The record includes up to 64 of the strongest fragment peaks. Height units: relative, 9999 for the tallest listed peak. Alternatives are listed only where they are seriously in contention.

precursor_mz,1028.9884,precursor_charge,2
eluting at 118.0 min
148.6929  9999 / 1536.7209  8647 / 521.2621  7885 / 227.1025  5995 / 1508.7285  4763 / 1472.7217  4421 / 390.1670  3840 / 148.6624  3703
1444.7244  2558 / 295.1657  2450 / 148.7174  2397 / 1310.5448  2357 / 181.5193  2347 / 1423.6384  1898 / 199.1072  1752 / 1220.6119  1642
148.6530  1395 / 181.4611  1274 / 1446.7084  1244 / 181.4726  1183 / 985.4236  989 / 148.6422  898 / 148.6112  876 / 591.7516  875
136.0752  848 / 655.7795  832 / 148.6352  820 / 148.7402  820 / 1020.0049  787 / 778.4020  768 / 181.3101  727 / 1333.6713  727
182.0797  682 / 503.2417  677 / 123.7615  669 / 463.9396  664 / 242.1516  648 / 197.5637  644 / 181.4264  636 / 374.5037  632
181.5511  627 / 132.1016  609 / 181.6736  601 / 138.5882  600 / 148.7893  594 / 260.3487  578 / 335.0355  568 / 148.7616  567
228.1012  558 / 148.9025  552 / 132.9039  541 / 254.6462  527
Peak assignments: b12 (1536.7209), y4 (521.2621), a12 (1508.7285), b12-CH4SO (1472.7217), int(PEY) (390.1670), y2 (295.1657), b10 (1310.5448), b11 (1423.6384), immonium Y (136.0752), b10^2 (655.7795), y1 (132.1016)
Rank 1: RVFIM(ox)DNC(cam)EELIPEYL (probable)
Elemental formula: C91H141N21O29S2
Calculated mass: 2055.9646 Da
Share of listed intensity explained: 41%
Species: Homo sapiens
Termini: one end was not made by the enzyme
Order not shown by the fragments: R1-E10, P13-E14

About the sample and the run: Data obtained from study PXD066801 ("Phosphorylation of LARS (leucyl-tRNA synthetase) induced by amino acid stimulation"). The biological source of the sample is Homo sapiens. The study asks which post-translational modifications leucyl-tRNA synthetase (LARS) acquires when cells are stimulated with amino acids, linked to its lysosomal, mTORC1-activating role. FLAG-tagged LARS expressed in HEK293T cells was affinity-purified after 24 h amino acid starvation or after 1 h amino acid restimulation, and the LARS gel band was analysed for phosphorylation. Conditions of this sample: strain: HEK293T; material: cells; genotype: overexpression of FLAG-tagged LARS; extract: anti-FLAG affinity purification, in-gel digest of LARS band. Proteolytic enzyme: trypsin. Measured on Orbitrap Eclipse.